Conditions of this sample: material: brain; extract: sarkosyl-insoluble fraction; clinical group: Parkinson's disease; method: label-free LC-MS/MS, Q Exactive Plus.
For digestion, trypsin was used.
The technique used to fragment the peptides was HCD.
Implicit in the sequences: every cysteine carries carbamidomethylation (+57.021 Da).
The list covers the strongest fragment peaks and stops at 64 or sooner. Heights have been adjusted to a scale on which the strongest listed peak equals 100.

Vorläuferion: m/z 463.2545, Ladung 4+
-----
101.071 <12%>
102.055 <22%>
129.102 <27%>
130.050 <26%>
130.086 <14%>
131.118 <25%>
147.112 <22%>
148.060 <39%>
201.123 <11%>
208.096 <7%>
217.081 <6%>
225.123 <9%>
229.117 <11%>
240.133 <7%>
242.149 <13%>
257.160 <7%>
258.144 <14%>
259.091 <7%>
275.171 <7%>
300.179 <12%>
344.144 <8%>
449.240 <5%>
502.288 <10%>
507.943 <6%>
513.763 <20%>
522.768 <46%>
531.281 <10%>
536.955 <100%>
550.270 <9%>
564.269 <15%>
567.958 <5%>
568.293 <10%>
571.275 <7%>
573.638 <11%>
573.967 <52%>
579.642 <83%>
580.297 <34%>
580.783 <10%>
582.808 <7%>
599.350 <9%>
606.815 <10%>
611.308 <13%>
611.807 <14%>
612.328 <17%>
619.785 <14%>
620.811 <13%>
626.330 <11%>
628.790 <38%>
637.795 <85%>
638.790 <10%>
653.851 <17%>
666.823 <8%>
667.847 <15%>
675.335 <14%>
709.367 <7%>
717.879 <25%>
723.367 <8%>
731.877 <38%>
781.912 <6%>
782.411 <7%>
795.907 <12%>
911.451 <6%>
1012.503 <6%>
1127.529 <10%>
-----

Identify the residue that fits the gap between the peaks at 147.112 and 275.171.
Here the gap is 128.059, a match for glutamine (Q) with its residue mass of 128.059.

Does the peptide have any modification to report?
No, none.

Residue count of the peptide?
19 residues.

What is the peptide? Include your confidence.
LQSPSRARGPGGSPGGLQK 99%

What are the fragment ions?
101.071 = imm. Q, 129.102 = y1-H2O, 130.086 = y1-NH3, 147.112 = y1, 225.123 = b2-NH3, 242.149 = b2, 257.160 = y2-H2O, 258.144 = y2-NH3, 275.171 = y2, 300.179 = y6++, 449.240 = y10++, 507.943 = y16+++, 536.955 = y17+++, 579.642 = y18+++, 582.808 = b12++, 599.350 = y6, 626.330 = b13++, 731.877 = b16++, 782.411 = y9-H2O

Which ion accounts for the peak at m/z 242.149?
It is b2 at m/z 242.149: the first 2 residues (LQ), charge 1+.

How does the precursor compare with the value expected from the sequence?
The error is -1.6 ppm relative to the theoretical m/z of 463.2552.

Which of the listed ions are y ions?
y1, y2, y6, y10, y16, y17 and y18.